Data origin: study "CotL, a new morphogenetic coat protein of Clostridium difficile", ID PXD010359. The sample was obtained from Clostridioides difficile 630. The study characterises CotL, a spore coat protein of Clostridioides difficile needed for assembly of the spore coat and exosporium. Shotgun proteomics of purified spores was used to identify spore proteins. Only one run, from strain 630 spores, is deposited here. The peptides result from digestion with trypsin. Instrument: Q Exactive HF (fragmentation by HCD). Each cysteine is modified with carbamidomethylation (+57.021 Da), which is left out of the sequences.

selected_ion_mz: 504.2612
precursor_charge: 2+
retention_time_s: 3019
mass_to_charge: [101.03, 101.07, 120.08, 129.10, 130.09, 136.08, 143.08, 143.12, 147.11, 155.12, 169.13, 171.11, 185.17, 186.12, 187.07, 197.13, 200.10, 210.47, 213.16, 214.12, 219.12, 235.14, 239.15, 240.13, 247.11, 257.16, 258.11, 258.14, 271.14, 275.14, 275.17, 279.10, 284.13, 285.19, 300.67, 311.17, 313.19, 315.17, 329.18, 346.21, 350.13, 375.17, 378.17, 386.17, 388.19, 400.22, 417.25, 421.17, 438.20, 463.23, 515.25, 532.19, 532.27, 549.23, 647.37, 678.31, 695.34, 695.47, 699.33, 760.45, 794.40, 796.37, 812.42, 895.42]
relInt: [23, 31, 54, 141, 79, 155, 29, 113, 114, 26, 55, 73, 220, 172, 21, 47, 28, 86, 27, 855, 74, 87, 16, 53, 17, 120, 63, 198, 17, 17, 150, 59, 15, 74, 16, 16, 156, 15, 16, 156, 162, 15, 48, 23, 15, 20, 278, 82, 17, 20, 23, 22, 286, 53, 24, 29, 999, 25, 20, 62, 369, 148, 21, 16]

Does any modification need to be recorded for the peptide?
Yes, the peptide is modified: carbamylation on the N-terminus.

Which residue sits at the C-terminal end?
K, lysine.

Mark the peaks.
- y1, 147.11
- y2, 275.17
- y3, 346.21
- y4, 417.25
- y5, 532.27
- y6, 695.34
- y7, 794.40
- b1, 101.03
- b2, 214.12
- b3, 313.19
- y1-H2O, 129.10
- y1-NH3, 130.09
- y2-H2O, 257.16
- y2-NH3, 258.14
- y3-NH3, 329.18
- y4-NH3, 400.22
- y5-NH3, 515.25
- y6-NH3, 678.31
- a2, 186.12
- a3, 285.19
- int AA, 143.08
- int LV-CO, 185.17
- int DA, 187.07
- int AQ, 200.10
- int LV, 213.16
- int DAA, 258.11
- int AAQ, 271.14
- int YD, 279.10
- int YDA, 350.13
- int VYD, 378.17
- int DAAQ, 386.17
- int YDAA, 421.17
- Imm-Q, 101.07
- Imm-Y, 136.08

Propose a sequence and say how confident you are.
[Carbamyl]-GLVYDAAQK 90%

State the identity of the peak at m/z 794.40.
Peak at m/z 794.40, assigned y7: the last 7 residues (VYDAAQK), charge 1+.

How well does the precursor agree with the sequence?
Since the calculated m/z is 504.2615, the error works out to -0.5 ppm.

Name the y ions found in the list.
y1, y2, y3, y4, y5, y6 and y7.